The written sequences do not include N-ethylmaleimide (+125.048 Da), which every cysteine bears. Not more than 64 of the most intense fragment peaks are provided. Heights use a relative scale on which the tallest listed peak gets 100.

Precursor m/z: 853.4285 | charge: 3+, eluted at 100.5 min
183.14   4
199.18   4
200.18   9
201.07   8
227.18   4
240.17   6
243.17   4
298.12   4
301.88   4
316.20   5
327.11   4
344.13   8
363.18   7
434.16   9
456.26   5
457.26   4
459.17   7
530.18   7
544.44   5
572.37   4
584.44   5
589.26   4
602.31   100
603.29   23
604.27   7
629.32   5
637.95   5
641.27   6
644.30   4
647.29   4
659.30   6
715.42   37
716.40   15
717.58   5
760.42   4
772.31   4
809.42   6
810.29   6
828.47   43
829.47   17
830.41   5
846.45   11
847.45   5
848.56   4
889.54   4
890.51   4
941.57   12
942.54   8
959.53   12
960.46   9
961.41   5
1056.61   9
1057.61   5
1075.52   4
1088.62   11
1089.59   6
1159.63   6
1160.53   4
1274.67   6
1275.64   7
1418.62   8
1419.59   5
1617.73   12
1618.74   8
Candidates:
  AKPYEGSILEADCDILIPAASEK, probability 99%
From protein: Glutamate dehydrogenase 1, mitochondrial (GLUD1, P00367)
Position in protein: 364-386
Residues whose order the peaks leave open: A1-K2, P3-E5, G6-I8, P18-A19, S21-K23
Assigned peaks: {"b2-17": 183.14, "b2": 200.18, "y3": 363.18, "y4": 434.16, "b5": 589.26, "y6": 602.31, "y6+i": 603.29, "b12(2+)": 637.95, "y7": 715.42, "y7+i": 716.40, "b14(2+)": 809.42, "y8": 828.47, "b8": 846.45, "b8+i": 847.45, "y9": 941.57, "b9": 959.53, "b9+i": 960.46, "y10": 1056.61, "y10+i": 1057.61, "b10": 1088.62, "b11": 1159.63, "b11+i": 1160.53, "b12": 1274.67, "b14": 1617.73, "b14+i": 1618.74}

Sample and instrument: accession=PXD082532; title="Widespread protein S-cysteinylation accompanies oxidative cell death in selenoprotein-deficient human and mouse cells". The study's record names Homo sapiens and Mus musculus. Recorded for this sample: extract: in-gel tryptic digest. Cleaved with trypsin. The instrument in this experiment was Orbitrap Fusion Lumos; ions were fragmented by HCD. Expect fragment mass errors of up to 0.5 m/z.